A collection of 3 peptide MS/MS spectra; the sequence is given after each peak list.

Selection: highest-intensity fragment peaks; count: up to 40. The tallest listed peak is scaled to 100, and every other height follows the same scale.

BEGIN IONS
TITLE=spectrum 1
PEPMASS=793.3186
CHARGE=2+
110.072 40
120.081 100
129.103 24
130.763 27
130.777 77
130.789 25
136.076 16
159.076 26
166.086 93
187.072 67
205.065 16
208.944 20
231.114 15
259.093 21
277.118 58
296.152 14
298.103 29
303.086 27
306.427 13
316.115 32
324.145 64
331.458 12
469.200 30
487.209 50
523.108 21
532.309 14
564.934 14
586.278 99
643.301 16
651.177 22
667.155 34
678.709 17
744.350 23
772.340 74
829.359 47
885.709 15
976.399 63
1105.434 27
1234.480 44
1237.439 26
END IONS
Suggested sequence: HWYVGEGM(ox)EEGEF (confident, 99%)
Labelled peaks: immonium H = 110.072, immonium F = 120.081, immonium Y = 136.076, int GE-28 = 159.076, y1 = 166.086, int GE = 187.072, int GM(ox) = 205.065, int EE = 259.093, y2-18 = 277.118, a2 = 296.152, int EEG-18 = 298.103, int EEG = 316.115, b2 = 324.145, b3-18 = 469.200, b3 = 487.209, b4 = 586.278, b5 = 643.301, a6 = 744.350, b6 = 772.340, b7 = 829.359, b8 = 976.399, b9 = 1105.434, b10 = 1234.480

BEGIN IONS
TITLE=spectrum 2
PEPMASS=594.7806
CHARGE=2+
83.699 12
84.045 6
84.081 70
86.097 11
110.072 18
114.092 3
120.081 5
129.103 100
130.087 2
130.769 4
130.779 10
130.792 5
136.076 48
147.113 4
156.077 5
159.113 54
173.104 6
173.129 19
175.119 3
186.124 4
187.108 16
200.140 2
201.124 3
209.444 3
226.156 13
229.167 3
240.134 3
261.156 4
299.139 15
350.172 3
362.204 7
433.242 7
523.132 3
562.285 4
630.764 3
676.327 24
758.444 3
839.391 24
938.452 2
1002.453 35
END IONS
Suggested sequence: SVYYNEATGGK (confident, 99%)
Labelled peaks: immonium E-18 = 84.045, immonium K-17 = 84.081, y1-18 = 129.103, y1-17 = 130.087, immonium Y = 136.076, y1 = 147.113, a2 = 159.113, y2-18 = 186.124, b2 = 187.108, y3 = 261.156, b3 = 350.172, y4 = 362.204, y5 = 433.242, y6 = 562.285, y7 = 676.327, y8 = 839.391, y9 = 1002.453

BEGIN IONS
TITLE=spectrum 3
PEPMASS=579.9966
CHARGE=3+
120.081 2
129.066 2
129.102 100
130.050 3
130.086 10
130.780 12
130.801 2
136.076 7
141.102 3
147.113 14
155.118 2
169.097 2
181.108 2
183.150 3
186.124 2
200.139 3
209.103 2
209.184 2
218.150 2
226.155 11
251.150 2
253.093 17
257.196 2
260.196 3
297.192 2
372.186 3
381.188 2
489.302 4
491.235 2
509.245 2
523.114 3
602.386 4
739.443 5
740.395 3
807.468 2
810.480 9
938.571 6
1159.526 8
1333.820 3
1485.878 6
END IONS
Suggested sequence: HDKQYKKAHLGTALK (confident, 99%)
Labelled peaks: y1-18 = 129.102, y1-17 = 130.086, immonium Y = 136.076, y1 = 147.113, b2 = 253.093, y2 = 260.196, int DKQ = 372.186, b3 = 381.188, y5 = 489.302, b4-18 = 491.235, b4 = 509.245, y6 = 602.386, y7 = 739.443, y8 = 810.480, y9 = 938.571, y13 = 1485.878

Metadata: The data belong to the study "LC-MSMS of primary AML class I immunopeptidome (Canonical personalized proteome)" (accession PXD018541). Species of origin: Homo sapiens. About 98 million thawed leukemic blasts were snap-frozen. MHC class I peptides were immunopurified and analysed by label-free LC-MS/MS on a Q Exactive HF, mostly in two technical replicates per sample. Sample details: material: leukemic blasts; clinical group: acute myeloid leukemia; extract: MHC class I peptides. Enzyme field: none; sample not digested. MS used: Q Exactive HF.